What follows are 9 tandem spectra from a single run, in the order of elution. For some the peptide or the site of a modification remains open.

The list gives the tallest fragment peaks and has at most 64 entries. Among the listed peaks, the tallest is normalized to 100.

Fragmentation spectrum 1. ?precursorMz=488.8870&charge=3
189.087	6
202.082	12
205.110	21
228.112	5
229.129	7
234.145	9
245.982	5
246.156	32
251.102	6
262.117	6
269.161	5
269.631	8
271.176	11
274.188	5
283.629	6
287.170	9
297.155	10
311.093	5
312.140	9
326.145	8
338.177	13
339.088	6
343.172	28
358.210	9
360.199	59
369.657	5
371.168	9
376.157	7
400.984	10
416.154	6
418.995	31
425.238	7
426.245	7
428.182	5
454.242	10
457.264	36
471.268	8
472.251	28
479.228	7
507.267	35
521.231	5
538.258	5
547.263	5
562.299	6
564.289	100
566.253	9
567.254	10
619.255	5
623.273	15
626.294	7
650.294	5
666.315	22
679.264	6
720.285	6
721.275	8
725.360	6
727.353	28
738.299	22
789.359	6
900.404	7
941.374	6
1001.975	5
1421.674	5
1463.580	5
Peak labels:
- y2, 246.156
- y3, 360.199
- y4, 507.267
- y5, 564.289
- y6, 727.353
- b5, 566.253
- b5++, 283.629
- b6, 623.273
- b6++, 312.140
- b7, 738.299
- b7++, 369.657
- y2-NH3, 229.129
- y3-NH3, 343.172
- y5-NH3, 547.263
- b7-H2O, 720.285
- b7-NH3, 721.275
- a5, 538.258
- FN internal, 262.117
- NAE(al) internal, 339.088
Likeliest peptide: VKNAEGDYGFNAR with an aluminium ion in place of three protons (+23.958 Da) (unlocalised)
Est. probability: 90%
Precursor neutral mass: 1463.639 Da

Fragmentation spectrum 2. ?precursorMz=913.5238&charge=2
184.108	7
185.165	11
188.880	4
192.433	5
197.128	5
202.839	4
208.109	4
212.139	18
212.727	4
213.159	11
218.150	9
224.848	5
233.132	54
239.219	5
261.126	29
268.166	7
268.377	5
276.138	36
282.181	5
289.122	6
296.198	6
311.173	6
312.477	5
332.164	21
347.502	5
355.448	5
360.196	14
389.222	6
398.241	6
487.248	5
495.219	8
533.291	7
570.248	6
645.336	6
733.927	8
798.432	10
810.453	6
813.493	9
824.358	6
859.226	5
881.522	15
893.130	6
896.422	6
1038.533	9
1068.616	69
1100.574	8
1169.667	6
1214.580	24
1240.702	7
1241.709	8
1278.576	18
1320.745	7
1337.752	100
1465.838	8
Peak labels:
- y9, 813.493
- y12, 1068.616
- y13, 1169.667
- y14, 1240.702
- y15, 1337.752
- y16, 1465.838
- b2, 213.159
- b3, 360.196
- y17-NH3++, 798.432
- b3-CH4SO, 296.198
- a2, 185.165
- LM(ox)K internal, 389.222
- KPAT internal, 398.241
- y14 isotope, 1241.709
Likeliest peptide: VLM(ox)KPATPGTGLIAGGAVR with an M+1 precursor
Est. probability: 90%
Mods: oxidation on M3
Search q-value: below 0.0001
Precursor neutral mass: 1825.033 Da (M+1 peak)

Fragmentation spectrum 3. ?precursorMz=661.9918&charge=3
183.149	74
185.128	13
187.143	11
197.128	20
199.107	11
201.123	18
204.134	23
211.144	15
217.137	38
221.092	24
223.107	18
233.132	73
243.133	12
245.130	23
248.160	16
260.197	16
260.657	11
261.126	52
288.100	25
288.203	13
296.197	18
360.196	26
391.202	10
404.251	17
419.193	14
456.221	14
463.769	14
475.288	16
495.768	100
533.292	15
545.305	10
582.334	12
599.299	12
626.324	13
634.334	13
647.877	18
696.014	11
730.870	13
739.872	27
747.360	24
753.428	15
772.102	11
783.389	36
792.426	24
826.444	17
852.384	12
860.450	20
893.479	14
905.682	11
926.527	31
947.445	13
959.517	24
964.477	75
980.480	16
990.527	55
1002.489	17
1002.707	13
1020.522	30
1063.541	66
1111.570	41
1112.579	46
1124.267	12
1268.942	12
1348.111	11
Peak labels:
- y2, 204.134
- y4, 456.221
- y6, 626.324
- y8, 826.444
- y10, 1020.522
- y14++, 739.872
- y15++, 783.389
- b4, 419.193
- y14-H2O++, 730.870
- b3-H2O, 288.100
- a4, 391.202
Likeliest peptide: SSMISPDFVGHTVAVHN(deam)GK
Est. probability: 90%
Mods: deamidation on N17
Precursor mass error: +0.8 ppm
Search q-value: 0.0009
Precursor neutral mass: 1982.954 Da

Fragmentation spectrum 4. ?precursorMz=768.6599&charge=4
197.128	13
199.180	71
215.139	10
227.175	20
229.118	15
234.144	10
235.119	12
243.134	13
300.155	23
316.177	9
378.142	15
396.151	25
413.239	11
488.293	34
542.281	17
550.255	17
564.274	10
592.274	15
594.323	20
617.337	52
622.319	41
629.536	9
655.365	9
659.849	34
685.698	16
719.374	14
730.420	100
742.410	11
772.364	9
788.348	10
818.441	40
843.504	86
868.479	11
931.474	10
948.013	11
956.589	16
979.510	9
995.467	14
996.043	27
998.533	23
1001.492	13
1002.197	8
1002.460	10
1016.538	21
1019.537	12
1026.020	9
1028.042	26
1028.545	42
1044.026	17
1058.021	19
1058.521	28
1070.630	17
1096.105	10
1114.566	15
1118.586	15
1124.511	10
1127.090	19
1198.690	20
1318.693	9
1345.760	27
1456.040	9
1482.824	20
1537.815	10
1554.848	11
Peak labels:
- y4, 488.293
- y5, 617.337
- y6, 730.420
- y7, 843.504
- y8, 956.589
- y9, 1070.630
- y10, 1198.690
- y11, 1345.760
- y12, 1482.824
- y17++, 979.510
- y18++, 1028.042
- y18+++, 685.698
- y20++, 1127.090
- b2, 227.175
- b5, 622.319
- b6, 719.374
- b7, 818.441
- b9, 1016.538
- b19++, 1058.021
- b20++, 1114.566
- y18-CH4SO++, 996.043
- y18-NH3++, 1019.537
- y20-NH3++, 1118.586
- b9-H2O, 998.533
- a2, 199.180
- a5, 594.323
- PV internal, 197.128
- IE-CO internal, 215.139
- HP internal, 235.119
- IE internal, 243.134
- EEH-H2O internal, 378.142
- EEH internal, 396.151
- y18++ isotope, 1028.545
- b19++ isotope, 1058.521
Likeliest peptide: LIEEHPVPTPSAM(ox)VAHFQNILLENAKR with an M+1 precursor
Est. probability: 98%
Mods: oxidation on M13
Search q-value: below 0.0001
Precursor neutral mass: 3070.610 Da (M+1 peak)

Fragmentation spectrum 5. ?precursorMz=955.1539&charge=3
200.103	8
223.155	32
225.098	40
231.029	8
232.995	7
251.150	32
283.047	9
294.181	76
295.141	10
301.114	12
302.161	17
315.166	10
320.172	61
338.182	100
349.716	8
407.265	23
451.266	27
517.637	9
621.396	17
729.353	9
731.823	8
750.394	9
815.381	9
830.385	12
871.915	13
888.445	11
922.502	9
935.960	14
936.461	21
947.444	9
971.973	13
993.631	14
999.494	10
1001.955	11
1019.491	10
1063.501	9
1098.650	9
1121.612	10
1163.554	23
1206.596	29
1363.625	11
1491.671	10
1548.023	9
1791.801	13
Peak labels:
- y2, 294.181
- y3, 407.265
- y5, 621.396
- y22++, 1206.596
- b3, 338.182
- b4, 451.266
- b17++, 935.960
- b3-H2O, 320.172
- AQ internal, 200.103
- HL-CO internal, 223.155
- SH internal, 225.098
- HL internal, 251.150
- QGD internal, 301.114
- LSN internal, 315.166
- b17++ isotope, 936.461
Likeliest peptide: ISHLSNLTMRPFTDEAGAQGDTLIFK with an M+1 precursor
Est. probability: 90%
Mods: none
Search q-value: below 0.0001
Precursor neutral mass: 2862.440 Da (M+1 peak)

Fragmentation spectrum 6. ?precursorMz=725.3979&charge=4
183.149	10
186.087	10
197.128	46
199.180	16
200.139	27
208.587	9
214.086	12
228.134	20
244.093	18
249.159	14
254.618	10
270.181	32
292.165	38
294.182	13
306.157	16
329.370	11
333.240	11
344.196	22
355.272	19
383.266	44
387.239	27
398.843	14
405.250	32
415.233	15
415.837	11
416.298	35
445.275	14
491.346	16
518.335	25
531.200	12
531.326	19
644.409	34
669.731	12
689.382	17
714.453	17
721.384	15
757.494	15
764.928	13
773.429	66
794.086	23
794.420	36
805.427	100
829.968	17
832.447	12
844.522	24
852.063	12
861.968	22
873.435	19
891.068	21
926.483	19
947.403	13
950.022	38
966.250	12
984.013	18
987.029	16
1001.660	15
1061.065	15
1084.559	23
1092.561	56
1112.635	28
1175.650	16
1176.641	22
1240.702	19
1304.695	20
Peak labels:
- y3, 416.298
- y4, 531.326
- y5, 644.409
- y6, 757.494
- y7, 844.522
- y10, 1176.641
- y11, 1304.695
- y12++, 721.384
- y14++, 805.427
- y15++, 861.968
- y16++, 926.483
- y19++, 1092.561
- y21+++, 794.086
- b2, 292.165
- b3, 405.250
- b4, 518.335
- b6, 714.453
- b10, 1175.650
- y3-NH3++, 200.139
- y10-CH4SO, 1112.635
- y11-CH4SO, 1240.702
- y12-CH4SO++, 689.382
- y14-CH4SO++, 773.429
- y15-CH4SO++, 829.968
- b3-H2O, 387.239
- AN internal, 186.087
- PV internal, 197.128
- NE internal, 244.093
- PAH internal, 306.157
- PVF internal, 344.196
- KLL internal, 355.272
- PVFA internal, 415.233
- y21+++ isotope, 794.420
Likeliest peptide: YKLLPVFANELPAHQGM(ox)QSLIDKIR with an M+1 precursor
Est. probability: 99%
Mods: oxidation on M17
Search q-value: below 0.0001
Precursor neutral mass: 2897.562 Da (M+1 peak)

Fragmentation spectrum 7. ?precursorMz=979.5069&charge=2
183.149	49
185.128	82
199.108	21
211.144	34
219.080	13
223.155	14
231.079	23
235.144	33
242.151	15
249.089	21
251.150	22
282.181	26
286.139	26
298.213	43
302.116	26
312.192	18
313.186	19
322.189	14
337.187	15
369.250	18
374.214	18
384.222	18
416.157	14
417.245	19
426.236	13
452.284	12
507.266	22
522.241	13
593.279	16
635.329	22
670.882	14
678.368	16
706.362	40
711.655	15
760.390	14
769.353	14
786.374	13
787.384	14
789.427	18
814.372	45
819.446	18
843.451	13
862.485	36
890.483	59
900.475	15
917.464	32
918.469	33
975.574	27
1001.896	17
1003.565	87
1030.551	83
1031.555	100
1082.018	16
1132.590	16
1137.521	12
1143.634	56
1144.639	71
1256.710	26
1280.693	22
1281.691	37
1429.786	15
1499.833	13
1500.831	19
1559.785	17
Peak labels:
- y3, 374.214
- y8, 917.464
- y9, 1030.551
- y10, 1143.634
- y11, 1280.693
- b3, 286.139
- b7, 814.372
- y9-NH3++, 507.266
- a7, 786.374
- a7 isotope, 787.384
- y8 isotope, 918.469
- y9 isotope, 1031.555
- y10 isotope, 1144.639
- y11 isotope, 1281.691
Likeliest peptide: IDGLDYHILETALEQAR with an M+1 precursor
Est. probability: 90%
Mods: none
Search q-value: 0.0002
Precursor neutral mass: 1956.999 Da (M+1 peak)

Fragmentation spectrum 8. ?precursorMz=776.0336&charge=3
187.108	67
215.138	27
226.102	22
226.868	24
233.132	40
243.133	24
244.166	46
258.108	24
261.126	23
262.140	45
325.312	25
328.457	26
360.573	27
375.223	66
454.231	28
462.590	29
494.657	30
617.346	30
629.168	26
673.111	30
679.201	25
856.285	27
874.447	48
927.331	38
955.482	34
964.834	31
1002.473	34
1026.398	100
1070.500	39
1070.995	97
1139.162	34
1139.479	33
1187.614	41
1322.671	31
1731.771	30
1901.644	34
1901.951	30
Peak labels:
- y2, 262.140
- y3, 375.223
- y5, 617.346
- y7, 874.447
- y10, 1187.614
- y17++, 955.482
- y19++, 1070.500
- b2, 187.108
- b8, 856.285
- b9, 927.331
- b10, 1026.398
- b11, 1139.479
- EL-CO internal, 215.138
- EL internal, 243.133
- EQ internal, 258.108
- y19++ isotope, 1070.995
Likeliest peptide: SVDDTNSDAVLAELEQEILDK with a sodium ion in place of a proton (+21.982 Da); the site is not settled
Est. probability: 90%
Precursor neutral mass: 2325.079 Da

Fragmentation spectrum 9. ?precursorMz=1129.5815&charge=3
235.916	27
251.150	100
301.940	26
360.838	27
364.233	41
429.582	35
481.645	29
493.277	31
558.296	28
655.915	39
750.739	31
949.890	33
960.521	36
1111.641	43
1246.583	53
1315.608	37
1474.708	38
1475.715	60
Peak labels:
- y10, 1246.583
- y12, 1474.708
- b2, 251.150
- b3, 364.233
- b4, 493.277
- b9, 960.521
- y12 isotope, 1475.715
Likeliest peptide: LHIEPAGEIPSWLANIAVIDTPYHTLNNMR with an M+1 precursor
Est. probability: 45%
Competing matches: LHIEPAGEIPSWLAN(deam)IAVIDTPYHTLNNMR, probability 10%
The extra dalton could be deamidation or an isotope peak.
Precursor neutral mass: 3385.723 Da (M+1 peak)

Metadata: Origin (species): Chlorobaculum tepidum TLS. Sample conditions: material: whole cell lysate; time: 40 hours post incubation. enzyme=trypsin. Acquired with HCD fragmentation.